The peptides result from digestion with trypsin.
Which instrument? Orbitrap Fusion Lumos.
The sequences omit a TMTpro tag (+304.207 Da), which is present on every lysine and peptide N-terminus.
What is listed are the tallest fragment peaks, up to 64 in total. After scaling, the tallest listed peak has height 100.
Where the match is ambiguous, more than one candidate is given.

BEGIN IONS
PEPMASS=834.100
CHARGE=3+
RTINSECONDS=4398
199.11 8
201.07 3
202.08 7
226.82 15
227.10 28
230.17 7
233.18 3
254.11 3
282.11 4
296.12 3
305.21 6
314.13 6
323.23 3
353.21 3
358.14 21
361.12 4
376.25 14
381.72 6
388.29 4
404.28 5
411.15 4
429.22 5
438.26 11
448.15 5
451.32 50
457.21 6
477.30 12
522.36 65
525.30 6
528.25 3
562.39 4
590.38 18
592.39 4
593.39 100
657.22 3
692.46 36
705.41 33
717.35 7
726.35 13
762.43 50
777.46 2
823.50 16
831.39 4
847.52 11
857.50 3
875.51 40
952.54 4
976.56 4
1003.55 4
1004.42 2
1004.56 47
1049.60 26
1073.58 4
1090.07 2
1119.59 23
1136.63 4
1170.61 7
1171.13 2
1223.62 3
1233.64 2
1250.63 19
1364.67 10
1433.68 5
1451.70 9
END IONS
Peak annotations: 199.11 = int PE-CO, 202.08 = int NS, 227.10 = int PE, 296.12 = int SPE-H2O, 305.21 = whole tag, 314.13 = int SPE, 358.14 = int PEM, 361.12 = int N(deam)MN, 376.25 = b1, 448.15 = int N(deam)MNS, 451.32 = y1, 457.21 = int PEMV, 477.30 = b2, 522.36 = y2, 525.30 = y7++, 528.25 = int PEMVA, 562.39 = a3, 590.38 = b3, 593.39 = y3, 692.46 = y4, 705.41 = b4, 762.43 = b5, 823.50 = y5, 847.52 = a6, 857.50 = b6-H2O, 875.51 = b6, 952.54 = y6, 976.56 = a7, 1004.56 = b7, 1049.60 = y7, 1119.59 = b8, 1136.63 = y8, 1233.64 = y9-NH3, 1250.63 = b9, 1364.67 = b10, 1433.68 = b11-H2O, 1451.70 = b11
Best match: ATIDGLEN(deam)MNSPEMVAAK (99%)
Monoisotopic mass: 2499.2846 Da; Share of listed intensity explained: 84%; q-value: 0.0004; Order taken from the database: none